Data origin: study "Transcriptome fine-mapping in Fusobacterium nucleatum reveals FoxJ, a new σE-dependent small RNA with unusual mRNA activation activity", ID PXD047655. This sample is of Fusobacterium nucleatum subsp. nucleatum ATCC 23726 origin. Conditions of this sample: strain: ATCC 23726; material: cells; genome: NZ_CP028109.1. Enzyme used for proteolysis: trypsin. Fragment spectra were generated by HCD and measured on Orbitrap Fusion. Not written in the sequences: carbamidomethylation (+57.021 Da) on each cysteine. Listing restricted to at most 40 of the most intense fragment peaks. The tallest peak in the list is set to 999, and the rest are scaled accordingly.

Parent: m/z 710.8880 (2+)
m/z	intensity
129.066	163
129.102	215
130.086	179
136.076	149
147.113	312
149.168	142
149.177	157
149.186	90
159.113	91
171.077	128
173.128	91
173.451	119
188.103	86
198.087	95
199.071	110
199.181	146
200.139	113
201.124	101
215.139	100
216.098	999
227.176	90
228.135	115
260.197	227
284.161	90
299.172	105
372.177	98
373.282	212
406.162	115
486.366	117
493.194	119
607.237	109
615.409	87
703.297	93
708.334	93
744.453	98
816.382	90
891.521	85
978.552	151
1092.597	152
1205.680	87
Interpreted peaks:
  147.113 y1 +K
  260.197 y2 +I
  373.282 y3 +L
  486.366 y4 +I
  615.409 y5 +E
  744.453 y6 +E
  891.521 y7 +F
  978.552 y8 +S
  1092.597 y9 +N
  1205.680 y10 +L
  216.098 b2 +TN
  129.102 y1-H2O
  130.086 y1-NH3
  198.087 b2-H2O
  199.071 b2-NH3
  188.103 a2
  199.181 int. IL-CO
  200.139 int. NL-CO
  227.176 int. IL
  228.135 int. NL
  372.177 int. EEI
  406.162 int. FEE
  493.194 int. SFEE
Proposed peptides:
* TNLNSFEEILIK (confidence 99%)
Modifications: none; Calculated monoisotopic mass: 1419.7609 Da; Backbone bonds with an ion: 10 of 11; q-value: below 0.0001; From protein: PRD domain protein (HMPREF0397_0764, D5RC29); Position in protein: 545-556; Taxon: Fusobacterium nucleatum; Precursor neutral mass: 1419.761 Da